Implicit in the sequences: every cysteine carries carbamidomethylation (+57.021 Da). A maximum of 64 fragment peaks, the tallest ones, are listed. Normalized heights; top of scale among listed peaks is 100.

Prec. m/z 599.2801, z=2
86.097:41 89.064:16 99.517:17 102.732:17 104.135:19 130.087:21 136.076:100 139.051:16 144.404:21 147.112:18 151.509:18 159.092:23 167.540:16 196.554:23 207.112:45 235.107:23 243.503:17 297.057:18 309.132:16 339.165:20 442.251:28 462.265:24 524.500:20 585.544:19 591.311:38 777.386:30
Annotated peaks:
462.265  y4
591.311  y5 +E
777.386  y6 +W
235.107  b2 +YA
207.112  a2
136.076  Imm-Y
159.092  Imm-W
Ranking:
1. YAGEWETSVR (prob. 90%)
Mods: none
Formula: C53H76N14O18
Theoretical neutral mass: 1196.5462 Da
Matched intensity: 43%
Bond coverage: 4 of 9
Protein match: Isoleucine--tRNA ligase, cytoplasmic (IARS1, A0A671U5C9)
Observed mass: 1196.546 Da
Stretches of unproven order: Y1-A2, G3-E4, T7-R10

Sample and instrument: In terms of species, the sample is from Sparus aurata. Protein digestion was performed with trypsin. The experiment used Q Exactive as its mass spectrometer.